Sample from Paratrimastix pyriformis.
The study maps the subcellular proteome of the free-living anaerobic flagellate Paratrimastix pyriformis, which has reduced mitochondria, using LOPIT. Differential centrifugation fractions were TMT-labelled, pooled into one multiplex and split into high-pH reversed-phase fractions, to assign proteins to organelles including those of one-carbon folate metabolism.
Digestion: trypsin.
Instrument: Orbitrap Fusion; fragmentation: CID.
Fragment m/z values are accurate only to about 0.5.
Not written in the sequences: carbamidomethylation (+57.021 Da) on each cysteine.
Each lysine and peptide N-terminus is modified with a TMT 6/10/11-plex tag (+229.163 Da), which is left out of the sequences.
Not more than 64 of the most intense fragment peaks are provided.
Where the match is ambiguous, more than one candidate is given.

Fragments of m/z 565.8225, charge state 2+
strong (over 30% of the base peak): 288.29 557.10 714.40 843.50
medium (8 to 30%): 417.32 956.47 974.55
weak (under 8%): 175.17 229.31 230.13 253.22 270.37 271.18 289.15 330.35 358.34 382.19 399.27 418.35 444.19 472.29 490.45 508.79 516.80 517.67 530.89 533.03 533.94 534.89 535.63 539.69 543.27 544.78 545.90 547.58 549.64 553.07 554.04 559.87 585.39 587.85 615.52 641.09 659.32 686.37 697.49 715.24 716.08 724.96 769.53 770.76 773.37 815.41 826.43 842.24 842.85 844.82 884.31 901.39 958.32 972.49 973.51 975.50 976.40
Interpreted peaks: y1 (175.17), y2 (288.29), y3 (417.32), y5 (659.32), y6 (773.37), b1 (358.34), b2 (472.29), b3 (585.39), b4 (714.40), b5 (843.50), b6 (956.47), y2-NH3 (271.18), y3-H2O (399.27), prec-H2O^2+ (557.10), y3 13C (418.35), b4 13C (715.24)
Candidates:
1. QNLEELR (confidence 99%)
Mods: only the fixed ones | Elemental formula: C45[13C]4H84N13[15N]O16 | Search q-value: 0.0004 | Species: Paratrimastix pyriformis